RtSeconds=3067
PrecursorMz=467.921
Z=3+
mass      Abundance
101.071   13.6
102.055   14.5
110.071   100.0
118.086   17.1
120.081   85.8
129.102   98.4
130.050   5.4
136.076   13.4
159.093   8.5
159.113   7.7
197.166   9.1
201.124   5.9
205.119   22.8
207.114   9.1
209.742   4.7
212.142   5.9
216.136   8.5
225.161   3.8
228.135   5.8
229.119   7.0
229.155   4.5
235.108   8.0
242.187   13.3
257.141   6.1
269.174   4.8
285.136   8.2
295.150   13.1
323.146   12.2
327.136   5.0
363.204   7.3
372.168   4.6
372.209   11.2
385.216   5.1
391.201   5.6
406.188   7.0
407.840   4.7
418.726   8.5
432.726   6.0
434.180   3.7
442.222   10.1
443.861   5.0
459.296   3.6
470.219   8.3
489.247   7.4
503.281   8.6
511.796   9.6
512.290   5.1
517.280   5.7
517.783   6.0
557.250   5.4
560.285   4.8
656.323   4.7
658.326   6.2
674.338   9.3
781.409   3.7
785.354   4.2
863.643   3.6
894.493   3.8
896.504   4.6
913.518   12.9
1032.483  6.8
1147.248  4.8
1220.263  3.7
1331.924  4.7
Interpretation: KLKTEQGGAHFSV
Match probability: 99%
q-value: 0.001 | Organism: Homo sapiens | Observed mass: 1400.741 Da | Order not fixed by the main ion series: K1-L2, T4-G8, H10-F11
Identified fragments: 101.071 Imm-Q | 102.055 Imm-E | 110.071 Imm-H | 118.086 y(1) | 120.081 Imm-F | 205.119 y(2) | 207.114 internal-FS-CO | 225.161 b(2)-NH3 | 235.108 internal-FS | 242.187 b(2) | 257.141 internal-HF-CO | 285.136 internal-HF | 323.146 internal-GGAH | 372.168 internal-HFS | 489.247 y(4) | 517.280 b(10)-NH3 2+ | 517.783 b(10)-NH3 2+ isotope | 560.285 y(5) | 656.323 y(7)-H2O | 785.354 y(8)-NH3 | 913.518 b(9) | 1032.483 y(10)

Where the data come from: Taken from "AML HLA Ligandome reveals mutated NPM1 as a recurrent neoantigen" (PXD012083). This sample is of Homo sapiens origin. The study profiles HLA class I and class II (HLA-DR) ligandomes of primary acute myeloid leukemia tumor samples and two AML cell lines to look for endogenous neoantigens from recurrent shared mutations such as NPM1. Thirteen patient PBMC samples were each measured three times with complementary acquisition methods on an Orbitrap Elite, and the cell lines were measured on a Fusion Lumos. Sample conditions: material: peripheral blood mononuclear cells; clinical group: acute myeloid leukemia; extract: HLA-bound peptides (immunoprecipitation). Digestion enzyme: none used. Tandem mass spectra were obtained by HCD.